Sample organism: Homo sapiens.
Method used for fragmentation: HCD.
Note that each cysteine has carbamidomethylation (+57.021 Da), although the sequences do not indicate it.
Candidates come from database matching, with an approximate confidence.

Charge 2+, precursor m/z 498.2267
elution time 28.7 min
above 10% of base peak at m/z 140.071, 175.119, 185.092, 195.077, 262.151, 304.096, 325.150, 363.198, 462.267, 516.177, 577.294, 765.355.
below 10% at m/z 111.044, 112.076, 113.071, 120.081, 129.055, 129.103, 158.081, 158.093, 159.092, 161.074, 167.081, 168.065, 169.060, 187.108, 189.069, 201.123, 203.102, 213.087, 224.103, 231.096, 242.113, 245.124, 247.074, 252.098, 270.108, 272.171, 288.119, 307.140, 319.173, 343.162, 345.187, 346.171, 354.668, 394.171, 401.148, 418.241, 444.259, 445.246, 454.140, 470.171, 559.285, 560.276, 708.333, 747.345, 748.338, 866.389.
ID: ETGMDVTSR [99%]
Modifications: none
Theoretical neutral mass: 994.4390 Da
Precursor mass error: -0.1 ppm
Explained intensity: 71%
Backbone bonds with an ion: 7 of 8
Source protein: Kelch-like protein 20 (KLHL20, Q9Y2M5)
Assignments: 158.093 (y1-NH3), 161.074 (int(GM-CO)), 175.119 (y1), 189.069 (int(GM)), 201.123 (int(VT)), 203.102 (a2), 213.087 (b2-H2O), 231.096 (b2), 245.124 (y2-NH3), 247.074 (int(MD)), 262.151 (y2), 270.108 (b3-H2O), 288.119 (b3), 304.096 (int(GMD)), 345.187 (y3-H2O), 346.171 (y3-NH3), 354.668 (y6(2+)), 363.198 (y3), 401.148 (b4-H2O), 444.259 (y4-H2O), 462.267 (y4), 516.177 (b5-H2O), 559.285 (y5-H2O), 577.294 (y5), 708.333 (y6), 747.345 (y7-H2O), 765.355 (y7)